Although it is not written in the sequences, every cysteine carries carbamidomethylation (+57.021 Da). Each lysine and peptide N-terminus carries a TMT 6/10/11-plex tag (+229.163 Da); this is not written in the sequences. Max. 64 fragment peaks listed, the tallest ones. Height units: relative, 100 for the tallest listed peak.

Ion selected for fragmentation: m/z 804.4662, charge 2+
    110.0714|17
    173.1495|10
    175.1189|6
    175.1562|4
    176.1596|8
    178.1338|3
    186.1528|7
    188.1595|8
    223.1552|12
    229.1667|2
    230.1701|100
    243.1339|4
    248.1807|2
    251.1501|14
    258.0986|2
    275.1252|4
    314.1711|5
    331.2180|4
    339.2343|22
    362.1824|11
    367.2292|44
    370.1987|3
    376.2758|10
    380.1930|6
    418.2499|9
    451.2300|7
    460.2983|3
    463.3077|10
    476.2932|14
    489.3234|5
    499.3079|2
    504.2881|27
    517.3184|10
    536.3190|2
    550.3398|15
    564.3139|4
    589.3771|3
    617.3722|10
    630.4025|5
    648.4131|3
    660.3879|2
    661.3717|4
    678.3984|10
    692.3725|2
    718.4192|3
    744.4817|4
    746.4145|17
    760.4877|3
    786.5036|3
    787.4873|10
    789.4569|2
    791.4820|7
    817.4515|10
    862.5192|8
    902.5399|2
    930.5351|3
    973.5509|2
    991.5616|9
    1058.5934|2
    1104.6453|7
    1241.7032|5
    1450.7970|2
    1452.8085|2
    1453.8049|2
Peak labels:
y1 376.2758
y2 463.3077
y3 550.3398
y4 678.3984
y5 791.4820
y6 862.5192
y7 991.5616
y8 1104.6453
y9 1241.7032
b1 367.2292
b2 504.2881
b3 617.3722
b4 746.4145
b5 817.4515
b6 930.5351
b7 1058.5934
y4-H2O 660.3879
y4-NH3 661.3717
y7-H2O 973.5509
b8-H2O++ 564.3139
a1 339.2343
a2 476.2932
a3 589.3771
a4 718.4192
a5 789.4569
a6 902.5399
internal-HL-CO 223.1552
internal-LE 243.1339
internal-HL 251.1501
internal-LEA 314.1711
internal-HLE-H2O 362.1824
internal-HLE 380.1930
internal-HLEA 451.2300
imm H 110.0714
cleaved tag 230.1701
Candidates, best first: {"HHLEALQSSK": "99%"}
Modified residues: only the fixed ones
Molecular formula: C65[13C]8H120N18[15N]2O20
Theoretical neutral mass: 1606.9197 Da
Error: -1.1 ppm
Intensity explained: 77%
Bond coverage: 9 of 9
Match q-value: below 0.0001
Measured neutral mass: 1606.918 Da

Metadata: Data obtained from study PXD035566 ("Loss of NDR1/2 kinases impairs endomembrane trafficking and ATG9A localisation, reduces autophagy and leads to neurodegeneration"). Sample: Mus musculus. Recorded for this sample: strain: C57BL/6J background; material: hippocampus; time: postnatal day 20; extract: total proteome (phospho-enrichment flow-through), high-pH reversed-phase fraction; tmt mix: 5 control and 5 Ndr1/2 double knockout hippocampi; fraction: high-pH fraction 4. The proteins were cleaved with trypsin. Run on Orbitrap Eclipse, fragmented with HCD.